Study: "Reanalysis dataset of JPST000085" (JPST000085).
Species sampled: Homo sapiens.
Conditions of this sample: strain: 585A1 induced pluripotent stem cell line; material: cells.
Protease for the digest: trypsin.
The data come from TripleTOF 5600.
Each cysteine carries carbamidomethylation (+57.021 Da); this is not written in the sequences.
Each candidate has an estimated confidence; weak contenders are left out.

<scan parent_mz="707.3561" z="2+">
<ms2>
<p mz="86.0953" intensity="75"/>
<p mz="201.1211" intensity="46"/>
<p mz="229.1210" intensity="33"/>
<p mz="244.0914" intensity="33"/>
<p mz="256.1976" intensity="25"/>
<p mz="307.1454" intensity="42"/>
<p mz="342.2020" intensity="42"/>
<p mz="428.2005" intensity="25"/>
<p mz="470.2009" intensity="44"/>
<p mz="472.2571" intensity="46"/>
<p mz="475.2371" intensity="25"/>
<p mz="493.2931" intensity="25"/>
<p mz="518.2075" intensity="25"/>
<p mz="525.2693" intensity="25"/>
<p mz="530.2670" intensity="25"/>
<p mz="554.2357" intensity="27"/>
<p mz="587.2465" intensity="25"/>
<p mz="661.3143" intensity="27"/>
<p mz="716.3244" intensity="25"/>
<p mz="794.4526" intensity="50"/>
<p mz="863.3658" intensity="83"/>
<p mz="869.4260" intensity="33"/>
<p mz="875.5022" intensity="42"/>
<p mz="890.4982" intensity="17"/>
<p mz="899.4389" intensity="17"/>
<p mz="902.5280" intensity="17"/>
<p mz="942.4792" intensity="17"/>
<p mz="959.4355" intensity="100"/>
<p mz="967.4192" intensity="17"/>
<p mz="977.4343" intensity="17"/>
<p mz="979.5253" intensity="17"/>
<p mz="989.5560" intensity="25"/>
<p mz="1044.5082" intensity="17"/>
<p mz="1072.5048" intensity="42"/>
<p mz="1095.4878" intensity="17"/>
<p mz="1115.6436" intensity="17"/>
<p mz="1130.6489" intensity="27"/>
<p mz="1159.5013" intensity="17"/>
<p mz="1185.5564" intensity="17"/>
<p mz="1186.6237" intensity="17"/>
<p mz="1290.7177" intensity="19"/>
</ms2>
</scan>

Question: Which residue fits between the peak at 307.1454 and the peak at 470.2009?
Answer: Measured gap 163.0555 versus residue mass 163.0633: a match to tyrosine (Y).

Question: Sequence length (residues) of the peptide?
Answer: Number of residues: 11.

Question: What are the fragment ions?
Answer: 86.10 [imm. L/I]; 201.12 [a2+]; 229.12 [b2+]; 307.15 [y2+]; 342.20 [b3+]; 470.20 [y3+]; 959.44 [y7+]; 1072.50 [y8+]

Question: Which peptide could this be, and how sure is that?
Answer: LDLLDQVFYCK (almost certain, 99%)

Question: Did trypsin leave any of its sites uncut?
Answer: The peptide contains none.

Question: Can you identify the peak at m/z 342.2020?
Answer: Ion b3+ is the peak at m/z 342.2020: the first 3 residues (LDL), charge 1+.

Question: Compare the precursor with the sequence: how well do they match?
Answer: The calculated m/z comes out at 707.3578, for an error of -2.4 ppm.